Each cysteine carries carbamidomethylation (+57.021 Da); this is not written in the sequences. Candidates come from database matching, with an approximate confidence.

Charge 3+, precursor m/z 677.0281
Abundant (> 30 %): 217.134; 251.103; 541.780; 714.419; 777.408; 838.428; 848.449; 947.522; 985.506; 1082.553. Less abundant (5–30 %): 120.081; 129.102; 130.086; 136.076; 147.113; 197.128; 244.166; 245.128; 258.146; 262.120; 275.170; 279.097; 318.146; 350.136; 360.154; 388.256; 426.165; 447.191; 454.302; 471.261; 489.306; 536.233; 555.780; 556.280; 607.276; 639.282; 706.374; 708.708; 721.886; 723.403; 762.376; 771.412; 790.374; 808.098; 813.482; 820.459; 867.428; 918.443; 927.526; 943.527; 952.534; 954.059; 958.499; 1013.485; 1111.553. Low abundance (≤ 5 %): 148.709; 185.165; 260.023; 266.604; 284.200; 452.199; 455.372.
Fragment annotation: [(147.113, "y1"), (275.170, "y2"), (388.256, "y3"), (489.306, "y4"), (723.403, "y6"), (838.428, "y7"), (985.506, "y8"), (1082.553, "y9"), (541.780, "y9(2+)"), (706.374, "b6"), (777.408, "b7"), (848.449, "b8"), (947.522, "b9"), (129.102, "y1-H2O"), (130.086, "y1-NH3"), (258.146, "y2-NH3"), (762.376, "b14-NH3(2+)"), (820.459, "a8"), (197.128, "int(VP)"), (217.134, "int(PF-CO)"), (245.128, "int(PF)"), (350.136, "int(FDS)"), (360.154, "int(PFD)"), (447.191, "int(PFDS)"), (120.081, "Imm-F"), (136.076, "Imm-Y")]
Top candidate: KLATEYAAVPFDSFTLQK
Probability: 99%
PTMs: none; Formula: C95H145N21O28; Error: +2.8 ppm; Matched intensity: 64%; Cleavages seen: 11 of 17; Order not shown by the fragments: K1-Y6, S13-F14

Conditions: The sample was sourced from Homo sapiens. Fragmentation mode: HCD.